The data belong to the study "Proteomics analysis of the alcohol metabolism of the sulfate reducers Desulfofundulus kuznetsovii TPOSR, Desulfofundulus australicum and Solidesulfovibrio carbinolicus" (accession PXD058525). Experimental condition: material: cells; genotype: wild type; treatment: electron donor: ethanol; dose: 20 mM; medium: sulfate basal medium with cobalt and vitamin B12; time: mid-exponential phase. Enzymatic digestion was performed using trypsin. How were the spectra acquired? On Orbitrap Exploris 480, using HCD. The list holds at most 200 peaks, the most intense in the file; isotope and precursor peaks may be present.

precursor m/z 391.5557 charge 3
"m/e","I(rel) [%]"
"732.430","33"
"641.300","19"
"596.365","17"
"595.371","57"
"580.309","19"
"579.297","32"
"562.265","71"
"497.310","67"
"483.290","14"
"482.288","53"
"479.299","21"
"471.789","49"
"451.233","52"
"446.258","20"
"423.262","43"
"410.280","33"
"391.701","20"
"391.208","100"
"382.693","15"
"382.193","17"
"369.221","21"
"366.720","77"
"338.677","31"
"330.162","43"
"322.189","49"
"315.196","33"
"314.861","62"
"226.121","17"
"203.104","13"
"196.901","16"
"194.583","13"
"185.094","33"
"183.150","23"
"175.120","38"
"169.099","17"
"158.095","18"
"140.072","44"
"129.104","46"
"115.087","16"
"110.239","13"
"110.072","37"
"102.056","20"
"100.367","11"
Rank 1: KPALSPQEFR - 0.99
Modifications: none
Intensity explained: 36%
Bond coverage: 6 of 9
Protein match: Protein RecA (recA, A0A4P6HGW3)
Order taken from the database: K1-L4
Ions assigned:
175.12,y1+
322.19,y2+
451.23,y3+
226.12,y3++
579.30,y4+
338.68,y5++
382.19,y6++
410.28,b4+
497.31,b5+
158.10,y1-NH3+
562.27,y4-NH3+
330.16,y5-NH3++
479.30,b5-H2O+
102.06,immonium E
382.69,y6++ isotope